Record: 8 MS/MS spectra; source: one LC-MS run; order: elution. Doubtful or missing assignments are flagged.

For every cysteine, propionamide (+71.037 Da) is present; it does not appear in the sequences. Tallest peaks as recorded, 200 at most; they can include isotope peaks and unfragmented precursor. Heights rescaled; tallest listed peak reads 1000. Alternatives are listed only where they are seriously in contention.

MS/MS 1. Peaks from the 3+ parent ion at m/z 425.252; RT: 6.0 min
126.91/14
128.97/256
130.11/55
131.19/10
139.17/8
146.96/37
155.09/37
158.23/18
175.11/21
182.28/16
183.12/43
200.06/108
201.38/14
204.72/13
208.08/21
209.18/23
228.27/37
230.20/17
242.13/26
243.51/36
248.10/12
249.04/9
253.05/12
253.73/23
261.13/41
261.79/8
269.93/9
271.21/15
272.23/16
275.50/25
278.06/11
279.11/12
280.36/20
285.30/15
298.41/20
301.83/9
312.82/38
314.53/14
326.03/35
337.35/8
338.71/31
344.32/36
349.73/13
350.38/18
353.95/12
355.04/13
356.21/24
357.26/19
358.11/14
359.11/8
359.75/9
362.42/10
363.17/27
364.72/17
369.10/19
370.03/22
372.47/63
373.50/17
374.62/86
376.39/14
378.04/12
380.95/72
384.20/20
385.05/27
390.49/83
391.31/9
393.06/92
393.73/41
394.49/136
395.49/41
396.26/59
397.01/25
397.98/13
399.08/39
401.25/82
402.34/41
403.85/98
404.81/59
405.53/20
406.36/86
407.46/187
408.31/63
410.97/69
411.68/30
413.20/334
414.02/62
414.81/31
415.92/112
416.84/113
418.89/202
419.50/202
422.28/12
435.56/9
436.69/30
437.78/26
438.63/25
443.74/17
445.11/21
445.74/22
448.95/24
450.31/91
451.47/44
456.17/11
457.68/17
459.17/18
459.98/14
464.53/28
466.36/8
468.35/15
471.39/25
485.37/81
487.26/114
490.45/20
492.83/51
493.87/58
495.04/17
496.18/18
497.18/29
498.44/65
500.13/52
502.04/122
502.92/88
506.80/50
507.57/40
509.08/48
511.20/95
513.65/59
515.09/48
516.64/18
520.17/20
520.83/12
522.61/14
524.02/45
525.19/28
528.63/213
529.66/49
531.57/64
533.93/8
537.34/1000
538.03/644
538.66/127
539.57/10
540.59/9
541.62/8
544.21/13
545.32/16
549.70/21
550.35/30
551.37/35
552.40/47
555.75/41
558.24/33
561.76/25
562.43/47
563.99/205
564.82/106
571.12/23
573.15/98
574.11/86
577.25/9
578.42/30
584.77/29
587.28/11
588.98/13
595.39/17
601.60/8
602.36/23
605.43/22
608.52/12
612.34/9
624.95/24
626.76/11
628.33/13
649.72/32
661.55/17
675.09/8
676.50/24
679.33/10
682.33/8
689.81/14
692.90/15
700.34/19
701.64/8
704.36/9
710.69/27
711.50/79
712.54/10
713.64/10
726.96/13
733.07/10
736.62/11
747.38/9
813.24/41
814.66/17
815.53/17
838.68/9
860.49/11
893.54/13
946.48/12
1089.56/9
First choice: AKAYKSHILNK at M+1
Conf.: very strong
Marked peaks:
y2: 261.13
y4: 487.26
y6: 711.50
y8(2+): 502.04
y9(2+): 537.34
y10(3+): 401.25
b2: 200.06
b5: 562.43
b8(2+): 450.31
b10(2+): 563.99
y1-18: 128.97
precursor-18(3+): 418.89
y6 13C: 712.54

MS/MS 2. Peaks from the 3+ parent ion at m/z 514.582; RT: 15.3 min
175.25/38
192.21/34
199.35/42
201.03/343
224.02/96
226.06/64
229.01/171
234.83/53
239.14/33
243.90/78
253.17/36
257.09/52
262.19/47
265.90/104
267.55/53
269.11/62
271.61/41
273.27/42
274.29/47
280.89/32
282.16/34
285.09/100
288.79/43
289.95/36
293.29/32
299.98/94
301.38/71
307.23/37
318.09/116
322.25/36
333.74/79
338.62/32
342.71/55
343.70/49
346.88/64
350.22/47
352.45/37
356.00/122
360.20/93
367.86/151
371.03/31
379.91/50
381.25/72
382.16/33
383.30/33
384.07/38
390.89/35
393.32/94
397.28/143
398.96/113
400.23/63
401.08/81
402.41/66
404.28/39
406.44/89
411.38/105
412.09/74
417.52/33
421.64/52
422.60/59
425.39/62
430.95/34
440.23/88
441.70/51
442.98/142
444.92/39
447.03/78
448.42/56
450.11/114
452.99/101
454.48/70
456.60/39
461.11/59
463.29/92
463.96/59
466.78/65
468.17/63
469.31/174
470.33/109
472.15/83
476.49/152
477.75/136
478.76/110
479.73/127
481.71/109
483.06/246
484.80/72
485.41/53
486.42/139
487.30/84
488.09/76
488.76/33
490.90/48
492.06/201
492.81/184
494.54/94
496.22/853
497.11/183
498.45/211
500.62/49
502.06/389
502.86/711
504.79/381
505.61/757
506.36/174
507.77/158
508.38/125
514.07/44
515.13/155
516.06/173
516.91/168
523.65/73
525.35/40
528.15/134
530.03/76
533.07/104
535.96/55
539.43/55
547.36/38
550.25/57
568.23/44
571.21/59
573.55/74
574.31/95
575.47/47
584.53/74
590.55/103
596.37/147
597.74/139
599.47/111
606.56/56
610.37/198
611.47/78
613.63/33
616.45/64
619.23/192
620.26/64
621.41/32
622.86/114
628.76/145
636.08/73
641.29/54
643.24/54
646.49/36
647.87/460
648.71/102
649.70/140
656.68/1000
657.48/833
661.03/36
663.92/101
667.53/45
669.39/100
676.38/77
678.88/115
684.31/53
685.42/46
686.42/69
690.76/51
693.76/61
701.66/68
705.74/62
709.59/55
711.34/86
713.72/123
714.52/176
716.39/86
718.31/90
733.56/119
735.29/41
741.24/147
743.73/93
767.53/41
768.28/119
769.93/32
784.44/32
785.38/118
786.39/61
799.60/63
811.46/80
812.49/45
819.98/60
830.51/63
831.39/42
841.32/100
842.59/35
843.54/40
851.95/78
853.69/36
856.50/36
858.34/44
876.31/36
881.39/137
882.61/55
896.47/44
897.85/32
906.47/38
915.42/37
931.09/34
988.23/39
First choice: DIDGKATETSYNAR at M+1
Conf.: very strong
Marked peaks:
y3: 360.20
y5: 610.37
y6: 711.34
y11(2+): 599.47
y12(2+): 656.68
b4: 401.08
a2: 201.03
y12-18(2+) or b12(2+): 647.87
precursor-18(3+): 508.38
y5 13C: 611.47

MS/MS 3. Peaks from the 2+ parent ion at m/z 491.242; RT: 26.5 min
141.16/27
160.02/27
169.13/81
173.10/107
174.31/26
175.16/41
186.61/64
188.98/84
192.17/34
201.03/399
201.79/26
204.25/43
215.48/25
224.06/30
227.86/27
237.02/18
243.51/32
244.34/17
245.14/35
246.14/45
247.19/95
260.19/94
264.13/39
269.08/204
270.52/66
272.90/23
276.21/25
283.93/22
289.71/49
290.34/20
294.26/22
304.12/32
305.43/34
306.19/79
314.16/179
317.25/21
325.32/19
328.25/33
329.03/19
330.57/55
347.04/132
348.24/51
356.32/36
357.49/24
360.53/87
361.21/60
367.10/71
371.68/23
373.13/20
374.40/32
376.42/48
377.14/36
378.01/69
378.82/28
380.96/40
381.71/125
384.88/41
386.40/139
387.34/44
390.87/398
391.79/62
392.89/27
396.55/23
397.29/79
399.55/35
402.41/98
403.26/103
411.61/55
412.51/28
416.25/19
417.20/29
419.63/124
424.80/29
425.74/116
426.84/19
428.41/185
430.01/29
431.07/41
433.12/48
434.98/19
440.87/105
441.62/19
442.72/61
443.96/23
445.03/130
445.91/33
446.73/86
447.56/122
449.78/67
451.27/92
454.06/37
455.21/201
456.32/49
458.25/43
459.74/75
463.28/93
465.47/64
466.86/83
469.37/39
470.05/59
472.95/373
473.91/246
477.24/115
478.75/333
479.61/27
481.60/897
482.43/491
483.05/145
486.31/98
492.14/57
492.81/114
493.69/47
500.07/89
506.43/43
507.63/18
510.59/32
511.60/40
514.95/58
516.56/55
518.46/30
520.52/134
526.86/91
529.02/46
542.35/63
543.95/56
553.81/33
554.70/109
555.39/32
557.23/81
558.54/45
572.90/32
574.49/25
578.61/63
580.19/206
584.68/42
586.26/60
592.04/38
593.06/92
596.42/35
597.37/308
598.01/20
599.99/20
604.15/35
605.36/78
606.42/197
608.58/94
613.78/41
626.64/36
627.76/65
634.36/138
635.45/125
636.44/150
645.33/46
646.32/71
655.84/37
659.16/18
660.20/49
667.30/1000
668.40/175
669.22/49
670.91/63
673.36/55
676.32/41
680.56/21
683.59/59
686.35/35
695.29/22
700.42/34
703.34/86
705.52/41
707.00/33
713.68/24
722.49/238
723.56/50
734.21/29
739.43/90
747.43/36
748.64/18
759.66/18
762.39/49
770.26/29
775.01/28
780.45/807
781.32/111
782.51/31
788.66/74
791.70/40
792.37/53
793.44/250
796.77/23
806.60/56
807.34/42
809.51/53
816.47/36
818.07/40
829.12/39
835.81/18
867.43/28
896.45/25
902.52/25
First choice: SLLSEEM[Oxidation]R at M+1
Conf.: very strong
Marked peaks:
y1: 175.16
y3: 451.27
y4: 580.19
y5: 667.30
y6: 780.45
y6(2+): 390.87
b2: 201.03
b3: 314.16
a2: 173.10
precursor-18(2+): 481.60
y5 13C: 668.40
y6 13C: 781.32

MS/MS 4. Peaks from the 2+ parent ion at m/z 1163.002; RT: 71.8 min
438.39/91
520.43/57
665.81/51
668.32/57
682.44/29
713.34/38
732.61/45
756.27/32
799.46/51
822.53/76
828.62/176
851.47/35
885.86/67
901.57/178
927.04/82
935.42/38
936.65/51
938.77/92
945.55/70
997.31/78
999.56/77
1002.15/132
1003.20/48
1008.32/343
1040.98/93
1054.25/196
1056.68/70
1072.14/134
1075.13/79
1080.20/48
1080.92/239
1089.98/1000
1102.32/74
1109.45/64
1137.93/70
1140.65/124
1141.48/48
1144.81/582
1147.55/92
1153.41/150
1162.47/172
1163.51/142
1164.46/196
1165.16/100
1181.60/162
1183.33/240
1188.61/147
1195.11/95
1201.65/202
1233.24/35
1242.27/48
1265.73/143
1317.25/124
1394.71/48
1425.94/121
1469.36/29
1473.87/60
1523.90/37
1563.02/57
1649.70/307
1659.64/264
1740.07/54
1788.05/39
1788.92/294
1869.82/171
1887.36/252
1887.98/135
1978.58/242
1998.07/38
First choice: EDEVLSEEEQERADEVQYGA
Conf.: very strong
Marked peaks:
y4: 438.39
y9: 1008.32
y11: 1265.73
y12: 1394.71
y13: 1523.90
y16(2+): 927.04
y18(2+): 1040.98
b10: 1188.61
b12: 1473.87
b14: 1659.64
b15: 1788.92
b16: 1887.98
y5-17: 520.43
b16-18: 1869.82
b17-18: 1998.07

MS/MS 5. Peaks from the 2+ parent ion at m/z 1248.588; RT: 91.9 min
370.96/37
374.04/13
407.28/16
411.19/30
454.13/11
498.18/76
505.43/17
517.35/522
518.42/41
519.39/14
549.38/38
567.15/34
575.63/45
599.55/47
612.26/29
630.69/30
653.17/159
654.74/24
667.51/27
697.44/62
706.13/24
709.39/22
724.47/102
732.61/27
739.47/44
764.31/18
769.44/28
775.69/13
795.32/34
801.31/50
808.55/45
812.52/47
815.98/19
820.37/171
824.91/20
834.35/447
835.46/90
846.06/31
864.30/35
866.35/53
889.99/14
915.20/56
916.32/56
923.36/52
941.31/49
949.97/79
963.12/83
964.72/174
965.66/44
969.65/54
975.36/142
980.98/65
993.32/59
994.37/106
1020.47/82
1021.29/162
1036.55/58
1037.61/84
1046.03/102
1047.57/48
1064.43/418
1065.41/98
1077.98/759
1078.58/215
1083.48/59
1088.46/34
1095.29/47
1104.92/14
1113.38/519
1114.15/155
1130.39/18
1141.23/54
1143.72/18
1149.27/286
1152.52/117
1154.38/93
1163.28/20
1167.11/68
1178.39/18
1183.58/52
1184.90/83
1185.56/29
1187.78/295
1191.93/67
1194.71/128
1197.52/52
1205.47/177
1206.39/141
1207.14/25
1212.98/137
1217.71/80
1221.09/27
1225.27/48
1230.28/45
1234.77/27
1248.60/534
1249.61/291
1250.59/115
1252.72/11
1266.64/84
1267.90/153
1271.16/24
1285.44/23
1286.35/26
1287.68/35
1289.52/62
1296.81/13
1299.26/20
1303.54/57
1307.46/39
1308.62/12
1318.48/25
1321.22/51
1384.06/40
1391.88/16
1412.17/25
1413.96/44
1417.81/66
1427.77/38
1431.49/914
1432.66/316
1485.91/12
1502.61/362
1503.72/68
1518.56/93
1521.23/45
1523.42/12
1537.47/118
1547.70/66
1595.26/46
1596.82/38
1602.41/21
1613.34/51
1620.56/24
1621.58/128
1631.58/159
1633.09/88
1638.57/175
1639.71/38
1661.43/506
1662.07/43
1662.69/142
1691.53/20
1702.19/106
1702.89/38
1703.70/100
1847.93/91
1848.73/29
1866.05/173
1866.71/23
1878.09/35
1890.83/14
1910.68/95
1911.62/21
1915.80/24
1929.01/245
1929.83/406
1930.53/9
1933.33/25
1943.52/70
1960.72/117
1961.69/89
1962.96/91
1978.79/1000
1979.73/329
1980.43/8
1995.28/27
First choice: TPAAPEPEAEAPQGAEDGFIPAAMK at M+1
Conf.: very strong
Marked peaks:
y5: 517.35
y8: 834.35
y10: 1078.58
y14: 1431.49
y15: 1502.61
y16: 1631.58
y19: 1929.01
y19(2+): 964.72
y21(2+): 1077.98
y22(2+): 1113.38
b6: 567.15
b9: 864.30
b10: 993.32
b11: 1064.43
b13: 1289.52
b17: 1661.43
b20: 1978.79
y6-18: 612.26
y20-18(2+): 1020.47
b10-18: 975.36
b20-18: 1960.72
y11 or y23(2+): 1149.27
y5 13C: 518.42
y8 13C: 835.46
b11 13C: 1065.41
y14 13C: 1432.66
y15 13C: 1503.72
b20-18 13C: 1961.69
b20 13C: 1979.73

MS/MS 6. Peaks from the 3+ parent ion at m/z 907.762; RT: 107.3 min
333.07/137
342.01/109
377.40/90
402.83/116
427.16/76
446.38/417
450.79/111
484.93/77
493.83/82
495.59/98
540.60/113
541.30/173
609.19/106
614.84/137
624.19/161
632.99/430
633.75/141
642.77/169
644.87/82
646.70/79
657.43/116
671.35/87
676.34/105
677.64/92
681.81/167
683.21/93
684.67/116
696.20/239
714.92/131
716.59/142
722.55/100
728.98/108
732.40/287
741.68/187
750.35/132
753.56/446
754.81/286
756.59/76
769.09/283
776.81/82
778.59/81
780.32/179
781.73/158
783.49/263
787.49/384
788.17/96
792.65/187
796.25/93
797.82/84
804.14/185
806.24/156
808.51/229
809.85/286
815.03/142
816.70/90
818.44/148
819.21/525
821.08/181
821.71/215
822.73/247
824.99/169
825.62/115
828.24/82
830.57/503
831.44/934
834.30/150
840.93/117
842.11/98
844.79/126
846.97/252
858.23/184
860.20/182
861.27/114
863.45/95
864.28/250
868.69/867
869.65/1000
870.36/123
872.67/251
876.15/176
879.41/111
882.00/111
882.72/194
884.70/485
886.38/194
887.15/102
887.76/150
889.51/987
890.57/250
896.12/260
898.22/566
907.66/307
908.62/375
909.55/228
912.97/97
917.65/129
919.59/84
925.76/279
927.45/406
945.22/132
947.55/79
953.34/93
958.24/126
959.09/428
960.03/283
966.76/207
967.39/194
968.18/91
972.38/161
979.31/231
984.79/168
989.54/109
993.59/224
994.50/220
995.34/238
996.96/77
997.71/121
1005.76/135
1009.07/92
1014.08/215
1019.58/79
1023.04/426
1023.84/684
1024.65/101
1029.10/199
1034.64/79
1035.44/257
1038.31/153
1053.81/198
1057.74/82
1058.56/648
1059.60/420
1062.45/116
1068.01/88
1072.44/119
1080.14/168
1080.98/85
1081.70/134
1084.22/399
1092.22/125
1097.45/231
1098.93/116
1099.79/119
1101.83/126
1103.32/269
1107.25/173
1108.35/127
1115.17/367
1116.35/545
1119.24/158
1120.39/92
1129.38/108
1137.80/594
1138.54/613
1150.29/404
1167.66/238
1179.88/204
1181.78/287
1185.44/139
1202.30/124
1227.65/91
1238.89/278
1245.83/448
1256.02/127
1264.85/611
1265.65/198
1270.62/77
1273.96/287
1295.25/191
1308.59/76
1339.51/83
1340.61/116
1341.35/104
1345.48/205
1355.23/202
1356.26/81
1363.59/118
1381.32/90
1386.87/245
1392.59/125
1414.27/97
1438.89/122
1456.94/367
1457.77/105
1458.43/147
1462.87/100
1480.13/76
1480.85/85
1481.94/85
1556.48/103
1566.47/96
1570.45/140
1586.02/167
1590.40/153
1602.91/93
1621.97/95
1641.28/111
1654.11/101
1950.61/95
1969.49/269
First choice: DDMENAGAIWHDTPSIVDGHIISAR at M+1
Conf.: moderate
Alternatives: DDMEN[Deamidated]AGAIWHDTPSIVDGHIISAR (very weak)
Either deamidation, or the instrument picked a heavier isotope.
Marked peaks for the first candidate:
y4: 446.38
y7: 753.56
y8: 868.69
y11: 1167.66
y12: 1264.85
y12(2+): 632.99
y14: 1480.85
y15(2+): 809.85
y17(2+): 959.09
y19(2+): 1023.04
y20(2+): 1058.56
y22(3+): 787.49
y23(2+): 1245.83
b6: 676.34
b13(2+): 728.98
b15(2+): 821.08
b18(2+): 984.79
b20(2+): 1081.70
b24(2+): 1273.96
y12 13C: 1265.65
y14 13C: 1481.94

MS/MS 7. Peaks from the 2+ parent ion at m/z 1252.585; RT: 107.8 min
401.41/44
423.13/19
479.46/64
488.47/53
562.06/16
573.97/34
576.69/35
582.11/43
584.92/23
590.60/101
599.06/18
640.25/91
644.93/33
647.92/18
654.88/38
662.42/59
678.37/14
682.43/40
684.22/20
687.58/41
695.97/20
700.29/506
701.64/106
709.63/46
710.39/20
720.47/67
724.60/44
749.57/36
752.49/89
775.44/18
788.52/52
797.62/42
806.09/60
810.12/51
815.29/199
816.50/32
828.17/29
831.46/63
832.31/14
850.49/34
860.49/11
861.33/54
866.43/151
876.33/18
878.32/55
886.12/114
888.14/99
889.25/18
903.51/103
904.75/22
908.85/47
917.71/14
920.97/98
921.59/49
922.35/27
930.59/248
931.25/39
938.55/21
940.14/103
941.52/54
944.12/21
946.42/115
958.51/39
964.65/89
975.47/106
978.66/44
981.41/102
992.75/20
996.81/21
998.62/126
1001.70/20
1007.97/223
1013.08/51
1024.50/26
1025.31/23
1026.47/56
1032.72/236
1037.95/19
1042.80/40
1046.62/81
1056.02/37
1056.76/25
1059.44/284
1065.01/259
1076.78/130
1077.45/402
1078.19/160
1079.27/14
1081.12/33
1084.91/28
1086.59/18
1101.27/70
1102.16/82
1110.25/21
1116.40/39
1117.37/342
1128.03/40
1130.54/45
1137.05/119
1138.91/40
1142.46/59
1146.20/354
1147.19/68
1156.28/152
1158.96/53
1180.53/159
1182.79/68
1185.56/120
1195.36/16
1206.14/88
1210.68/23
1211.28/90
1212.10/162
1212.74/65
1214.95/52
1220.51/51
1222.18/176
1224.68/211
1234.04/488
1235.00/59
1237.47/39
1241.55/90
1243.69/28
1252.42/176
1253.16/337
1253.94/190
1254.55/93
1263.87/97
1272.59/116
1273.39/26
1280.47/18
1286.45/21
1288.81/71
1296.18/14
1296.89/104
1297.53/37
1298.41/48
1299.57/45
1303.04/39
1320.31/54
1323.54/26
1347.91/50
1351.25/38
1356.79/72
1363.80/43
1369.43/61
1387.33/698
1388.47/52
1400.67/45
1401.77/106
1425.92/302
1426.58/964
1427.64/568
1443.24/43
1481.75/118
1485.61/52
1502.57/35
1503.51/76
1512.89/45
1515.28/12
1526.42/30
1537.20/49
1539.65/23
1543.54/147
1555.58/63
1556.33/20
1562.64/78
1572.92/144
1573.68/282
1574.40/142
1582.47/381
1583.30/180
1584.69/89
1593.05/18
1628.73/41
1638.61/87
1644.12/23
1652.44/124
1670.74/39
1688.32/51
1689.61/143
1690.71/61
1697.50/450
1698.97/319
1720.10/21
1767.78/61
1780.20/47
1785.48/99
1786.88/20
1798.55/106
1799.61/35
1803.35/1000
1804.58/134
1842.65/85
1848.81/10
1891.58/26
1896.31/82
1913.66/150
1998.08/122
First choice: LVYLTDTDGVYM[Oxidation]DADDPDSIIR at M+1
Conf.: very strong
Marked peaks:
y6: 700.29
y7: 815.29
y8: 930.59
y10: 1116.40
y12: 1426.58
y14: 1582.47
y15: 1697.50
y16: 1798.55
y17: 1913.66
y18(2+): 1007.97
y20(2+): 1146.20
b10: 1077.45
b12: 1387.33
b13: 1502.57
b14: 1573.68
b16: 1803.35
b8-18: 903.51
b10-18: 1059.44
b12-18: 1369.43
b14-18: 1555.58
b15-18: 1670.74
b12 13C: 1388.47
y12 13C: 1427.64
y14 13C: 1583.30
y16 13C: 1799.61

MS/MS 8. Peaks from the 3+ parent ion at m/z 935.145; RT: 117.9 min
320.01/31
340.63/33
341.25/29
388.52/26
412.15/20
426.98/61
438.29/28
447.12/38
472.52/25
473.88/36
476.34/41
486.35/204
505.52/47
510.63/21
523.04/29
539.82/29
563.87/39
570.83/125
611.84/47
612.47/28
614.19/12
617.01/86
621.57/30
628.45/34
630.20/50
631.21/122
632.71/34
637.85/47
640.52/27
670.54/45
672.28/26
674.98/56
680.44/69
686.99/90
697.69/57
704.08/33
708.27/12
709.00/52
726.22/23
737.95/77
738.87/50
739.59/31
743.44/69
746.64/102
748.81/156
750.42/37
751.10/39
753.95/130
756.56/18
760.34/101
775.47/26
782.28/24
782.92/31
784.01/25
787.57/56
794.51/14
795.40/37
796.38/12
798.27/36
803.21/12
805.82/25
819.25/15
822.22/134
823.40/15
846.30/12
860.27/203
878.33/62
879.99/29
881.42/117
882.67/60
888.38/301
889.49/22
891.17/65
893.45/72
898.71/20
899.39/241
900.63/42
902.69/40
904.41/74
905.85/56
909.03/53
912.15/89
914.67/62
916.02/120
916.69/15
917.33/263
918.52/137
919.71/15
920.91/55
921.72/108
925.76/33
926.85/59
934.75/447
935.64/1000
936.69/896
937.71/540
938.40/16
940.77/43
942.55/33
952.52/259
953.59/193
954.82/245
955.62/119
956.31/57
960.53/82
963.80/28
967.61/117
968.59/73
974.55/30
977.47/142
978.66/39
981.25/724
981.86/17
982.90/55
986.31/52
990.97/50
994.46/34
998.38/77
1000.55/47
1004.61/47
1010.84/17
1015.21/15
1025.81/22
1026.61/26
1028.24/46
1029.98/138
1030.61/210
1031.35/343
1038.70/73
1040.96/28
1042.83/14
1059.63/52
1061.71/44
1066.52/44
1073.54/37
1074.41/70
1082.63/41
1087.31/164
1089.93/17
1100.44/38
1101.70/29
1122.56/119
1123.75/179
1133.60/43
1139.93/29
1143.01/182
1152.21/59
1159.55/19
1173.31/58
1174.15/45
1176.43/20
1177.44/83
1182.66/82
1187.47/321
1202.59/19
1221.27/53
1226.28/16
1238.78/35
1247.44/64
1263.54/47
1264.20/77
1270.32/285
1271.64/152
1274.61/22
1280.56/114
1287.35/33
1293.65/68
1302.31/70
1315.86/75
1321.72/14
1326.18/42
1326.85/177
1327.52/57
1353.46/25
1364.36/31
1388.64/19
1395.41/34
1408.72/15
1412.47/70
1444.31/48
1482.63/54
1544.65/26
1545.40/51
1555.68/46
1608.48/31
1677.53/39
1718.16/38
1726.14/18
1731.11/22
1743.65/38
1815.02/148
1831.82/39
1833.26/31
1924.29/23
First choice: TAADAAEIVGEGLQ[Deamidated]AFCIPGSVAEQRK
Conf.: weak
Alternatives: TAADAAEIVGEGLQAFCIPGSVAEQRK at M+1 (weak)
Either deamidation, or the instrument picked a heavier isotope.
Marked peaks for the first candidate:
y5: 631.21
y9(2+): 486.35
y16(2+): 888.38
y18(2+): 981.25
y19(2+): 1031.35
y21(2+): 1152.21
y24(2+): 1280.56
b8: 743.44
b10: 899.39
b14: 1327.52
b18(2+): 917.33
b22(2+): 1087.31
b23(2+): 1122.56
y24-18(2+): 1271.64
b10-18: 881.42
y15(2+) or b17(2+): 860.27
y22(2+) or b24(2+): 1187.47

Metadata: The sample was obtained from Eubacterium maltosivorans. Cells harvested at late exponential phase; in-stage-tip preparation with DTT reduction, acrylamide alkylation, on-tip trypsin digestion on C18 membranes; nanoLC-MS/MS on an LTQ-Orbitrap XL. Sample conditions: material: cells; time: late exponential phase. The proteins were cleaved with trypsin. The fragmentation method was CID. Fragment m/z values are accurate only to about 0.5.